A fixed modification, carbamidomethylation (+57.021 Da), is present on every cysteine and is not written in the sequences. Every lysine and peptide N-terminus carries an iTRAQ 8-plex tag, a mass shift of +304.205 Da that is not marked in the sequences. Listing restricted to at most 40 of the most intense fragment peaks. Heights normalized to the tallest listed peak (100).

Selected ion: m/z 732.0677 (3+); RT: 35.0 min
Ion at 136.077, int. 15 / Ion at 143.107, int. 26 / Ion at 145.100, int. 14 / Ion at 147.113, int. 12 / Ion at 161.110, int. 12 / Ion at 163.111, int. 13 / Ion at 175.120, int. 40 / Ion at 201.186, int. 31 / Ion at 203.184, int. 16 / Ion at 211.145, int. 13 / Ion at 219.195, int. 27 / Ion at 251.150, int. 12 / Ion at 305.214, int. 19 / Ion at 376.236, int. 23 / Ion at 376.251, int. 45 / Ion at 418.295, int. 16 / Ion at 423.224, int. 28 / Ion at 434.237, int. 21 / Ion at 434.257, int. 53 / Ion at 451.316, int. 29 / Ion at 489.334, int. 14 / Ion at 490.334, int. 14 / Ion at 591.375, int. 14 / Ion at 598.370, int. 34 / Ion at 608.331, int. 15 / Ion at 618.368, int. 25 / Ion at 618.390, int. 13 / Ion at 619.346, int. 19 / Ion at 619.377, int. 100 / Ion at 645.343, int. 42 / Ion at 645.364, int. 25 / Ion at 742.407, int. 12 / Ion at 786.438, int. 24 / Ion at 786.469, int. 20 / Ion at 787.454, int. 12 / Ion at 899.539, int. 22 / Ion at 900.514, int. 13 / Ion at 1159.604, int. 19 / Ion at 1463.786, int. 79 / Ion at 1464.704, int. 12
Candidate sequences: {"EPNPPIDEVISTPGVVAR": "probable"}
PTMs: only the fixed ones | Molecular formula: C90[13C]7H160N25[15N]O31 | Error: -6.2 ppm | Share of listed intensity explained: 28% | Backbone bonds with an ion: 7 of 17 | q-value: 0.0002 | Species: Felis catus | Stretches of unproven order: P2-N3, P5-V9, S11-T12, P13-A17
Peak assignments: 434.257 -> b1; 645.343 -> b3; 175.120 -> y1; 598.370 -> y6; 423.224 -> internal-PPID; 786.438 -> y8; 899.539 -> y9; 305.214 -> whole tag; 742.407 -> b4

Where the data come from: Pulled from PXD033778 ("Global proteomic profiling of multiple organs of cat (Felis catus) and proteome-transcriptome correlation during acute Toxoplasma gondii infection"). Origin (species): Felis catus. Conditions of this sample: time: 7 days post-infection. The digesting enzyme was trypsin. Instrument = TripleTOF 5600.